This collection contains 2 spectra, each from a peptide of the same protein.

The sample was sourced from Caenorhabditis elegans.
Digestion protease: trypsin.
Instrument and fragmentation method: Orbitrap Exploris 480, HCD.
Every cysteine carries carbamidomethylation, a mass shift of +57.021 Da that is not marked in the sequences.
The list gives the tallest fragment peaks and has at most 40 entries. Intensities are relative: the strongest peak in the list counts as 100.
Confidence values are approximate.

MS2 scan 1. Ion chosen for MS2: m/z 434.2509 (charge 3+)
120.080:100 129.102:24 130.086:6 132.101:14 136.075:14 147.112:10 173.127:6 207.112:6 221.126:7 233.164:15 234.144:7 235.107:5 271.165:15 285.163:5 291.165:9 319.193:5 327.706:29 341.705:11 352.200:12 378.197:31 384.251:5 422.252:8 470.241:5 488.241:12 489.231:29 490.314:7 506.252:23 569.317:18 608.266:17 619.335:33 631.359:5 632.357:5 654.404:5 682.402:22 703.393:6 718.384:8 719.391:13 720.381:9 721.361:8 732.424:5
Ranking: {"GKHVFILQSGSK": "99%"}
Fragment ions: 120.080 (imm. F), 129.102 (y1-H2O), 130.086 (y1-NH3), 147.112 (y1), 234.144 (y2), 285.163 (b5²⁺), 291.165 (y3), 341.705 (b6²⁺), 378.197 (y4), 422.252 (b4), 488.241 (y5-H2O), 489.231 (y5-NH3), 506.252 (y5), 569.317 (b5), 619.335 (y6), 654.404 (a6), 682.402 (b6), 732.424 (y7)

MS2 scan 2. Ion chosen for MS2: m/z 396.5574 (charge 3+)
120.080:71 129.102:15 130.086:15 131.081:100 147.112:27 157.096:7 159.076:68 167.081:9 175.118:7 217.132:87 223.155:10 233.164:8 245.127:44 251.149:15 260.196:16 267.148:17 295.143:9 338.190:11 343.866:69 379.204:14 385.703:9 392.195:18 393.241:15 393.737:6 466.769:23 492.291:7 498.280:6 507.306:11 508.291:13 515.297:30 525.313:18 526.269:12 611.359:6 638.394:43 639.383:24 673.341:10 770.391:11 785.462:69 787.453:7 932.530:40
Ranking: {"ASPFFLQHIK": "99%"}
Fragment ions: 120.080 (imm. F), 129.102 (y1-H2O), 130.086 (y1-NH3), 131.081 (a2), 147.112 (y1), 159.076 (b2), 217.132 (int PF-CO), 223.155 (int HI-CO), 245.127 (int PF), 251.149 (int HI), 260.196 (y2), 267.148 (int FF-CO), 295.143 (int FF), 343.866 (y8³⁺), 379.204 (int LQH), 392.195 (int PFF), 466.769 (y7²⁺), 492.291 (int LQHI), 508.291 (y4-NH3), 515.297 (y8²⁺), 525.313 (y4), 638.394 (y5), 770.391 (int PFFLQH), 785.462 (y6), 932.530 (y7)

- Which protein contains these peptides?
  Ribose-phosphate pyrophosphokinase N-terminal domain-containing protein (CELE_W04G3.5, Q23166).

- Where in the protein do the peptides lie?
  GKHVFILQSGSK (57-68), ASPFFLQHIK (153-162).

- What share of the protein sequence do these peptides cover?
  Sequence coverage is 6% (22 of 353 residues).